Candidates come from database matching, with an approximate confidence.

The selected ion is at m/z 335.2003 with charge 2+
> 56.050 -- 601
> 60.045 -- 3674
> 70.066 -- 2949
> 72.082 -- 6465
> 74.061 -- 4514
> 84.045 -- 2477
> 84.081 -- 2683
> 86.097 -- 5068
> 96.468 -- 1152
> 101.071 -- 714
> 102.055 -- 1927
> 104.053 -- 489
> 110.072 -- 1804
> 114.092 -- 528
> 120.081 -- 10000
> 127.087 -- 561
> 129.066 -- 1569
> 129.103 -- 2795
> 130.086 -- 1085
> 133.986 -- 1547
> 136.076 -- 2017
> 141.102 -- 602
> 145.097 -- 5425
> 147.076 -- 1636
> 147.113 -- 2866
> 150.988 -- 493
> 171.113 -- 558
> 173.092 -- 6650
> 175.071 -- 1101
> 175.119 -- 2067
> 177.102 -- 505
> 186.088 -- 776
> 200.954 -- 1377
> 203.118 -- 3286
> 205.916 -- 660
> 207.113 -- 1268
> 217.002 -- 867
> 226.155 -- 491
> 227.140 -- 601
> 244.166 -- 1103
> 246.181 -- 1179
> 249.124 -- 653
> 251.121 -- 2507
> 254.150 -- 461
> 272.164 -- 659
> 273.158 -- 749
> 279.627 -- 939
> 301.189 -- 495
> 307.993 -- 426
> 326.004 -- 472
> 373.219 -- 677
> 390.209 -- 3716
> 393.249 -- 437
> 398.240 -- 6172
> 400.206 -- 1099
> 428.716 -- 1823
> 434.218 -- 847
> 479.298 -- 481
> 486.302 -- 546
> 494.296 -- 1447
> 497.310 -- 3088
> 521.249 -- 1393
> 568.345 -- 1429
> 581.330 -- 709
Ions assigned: b2 = 173.092 | imm(V) = 72.082 | y4 = 398.240 | a2 = 145.097 | a1 = 74.061 | y5 = 497.310 | imm(P) = 70.066 | y1 = 147.113 | y1-H2O = 129.103 | imm(K-NH3) = 84.081 | y6 = 568.345 | y2 = 244.166 | y1-NH3 = 130.086 | b3 = 272.164 | y2-NH3 = 227.140 | y3 = 301.189 | y2-H2O = 226.155 | b3-H2O = 254.150
Plausible peptides:
1. TAVPGPK: 99%
PTMs: none; Calculated mass: 668.3857 Da; Precursor error: +0.5 ppm; Intensity explained: 42%; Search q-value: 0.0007; Protein: Gta-1 (WBGene00108716, A0A2A6BWS0); Location: 40-46; Neutral mass: 668.386 Da; Residues the ladder does not order: none

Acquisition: Species in the dataset: Caenorhabditis briggsae and Pristionchus pacificus. The study tests whether the nematode GTSF-1 binds the RNA-dependent RNA polymerase RRF-3, rather than PIWI, across nematode species, and maps the binding domain. Immunoprecipitation with mass spectrometry of GTSF-1 from gravid adult lysates of C. briggsae and P. pacificus was compared with rabbit IgG control pull-downs or gtsf-1 deletion animals, with 4 biological replicates. The digesting enzyme was trypsin. The instrument was Q Exactive Plus, and the fragmentation method was HCD.